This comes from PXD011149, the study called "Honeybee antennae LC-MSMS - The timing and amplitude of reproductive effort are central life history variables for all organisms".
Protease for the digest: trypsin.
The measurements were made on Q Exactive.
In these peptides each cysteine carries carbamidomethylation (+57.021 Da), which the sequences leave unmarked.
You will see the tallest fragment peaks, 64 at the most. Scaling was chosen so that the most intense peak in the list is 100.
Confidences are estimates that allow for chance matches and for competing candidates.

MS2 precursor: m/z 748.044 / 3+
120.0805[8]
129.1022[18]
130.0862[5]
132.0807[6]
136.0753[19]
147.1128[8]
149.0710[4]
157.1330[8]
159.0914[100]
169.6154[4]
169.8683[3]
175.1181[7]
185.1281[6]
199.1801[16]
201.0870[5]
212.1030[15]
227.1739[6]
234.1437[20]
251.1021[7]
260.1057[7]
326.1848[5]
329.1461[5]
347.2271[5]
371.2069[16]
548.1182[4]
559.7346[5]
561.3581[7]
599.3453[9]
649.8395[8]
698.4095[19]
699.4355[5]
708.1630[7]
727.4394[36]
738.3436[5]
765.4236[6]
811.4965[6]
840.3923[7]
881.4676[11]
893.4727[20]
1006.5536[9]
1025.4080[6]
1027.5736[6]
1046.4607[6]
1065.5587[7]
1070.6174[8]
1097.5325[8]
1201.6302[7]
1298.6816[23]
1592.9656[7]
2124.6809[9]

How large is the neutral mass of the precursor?
2241.110 Da, which is the difference m/z − 1.00728 multiplied by 3.

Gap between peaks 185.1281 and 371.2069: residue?
The spacing of 186.0788 matches tryptophan (W), whose residue mass is 186.0793.

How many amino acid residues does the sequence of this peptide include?
The peptide is 20 residues long.

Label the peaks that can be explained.
y1-18 at 129.1022, y1-17 at 130.0862, y1 at 147.1128, a2 at 157.1330, imm W at 159.0914, b2 at 185.1281, internal-LI-28 at 199.1801, internal-AE at 201.0870, internal-NP at 212.1030, internal-LI at 227.1739, y2 at 234.1437, internal-MQ at 260.1057, internal-QAE at 329.1461, y3 at 347.2271, b3 at 371.2069, y5 at 561.3581, y12^2 at 649.8395, y6 at 698.4095, y7 at 811.4965, y9 at 1027.5736, y11 at 1201.6302, y12 at 1298.6816

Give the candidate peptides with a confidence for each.
IAWMQAENPSSSEIHTLISK
Probability: 99%

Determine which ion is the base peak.
m/z 159.0914: imm W, the immonium ion of tryptophan.